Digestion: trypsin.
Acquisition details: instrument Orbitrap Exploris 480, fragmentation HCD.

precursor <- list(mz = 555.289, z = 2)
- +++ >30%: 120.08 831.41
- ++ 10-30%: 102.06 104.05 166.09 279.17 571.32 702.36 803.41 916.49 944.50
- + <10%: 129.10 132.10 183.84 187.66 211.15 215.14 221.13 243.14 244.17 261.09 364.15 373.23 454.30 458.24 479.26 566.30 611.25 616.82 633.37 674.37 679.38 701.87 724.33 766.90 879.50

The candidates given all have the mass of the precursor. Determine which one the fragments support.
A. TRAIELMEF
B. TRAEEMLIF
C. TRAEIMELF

Answer: C, TRAEIMELF.

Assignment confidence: near certain
Labelled peaks: 102.06 -> immonium E, 104.05 -> immonium M, 120.08 -> immonium F, 166.09 -> y1, 215.14 -> int. EI-CO, 243.14 -> int. EI, 261.09 -> int. ME, 279.17 -> y2, 458.24 -> b4, 571.32 -> b5, 674.37 -> a6, 702.36 -> b6, 803.41 -> a7, 831.41 -> b7, 916.49 -> a8, 944.50 -> b8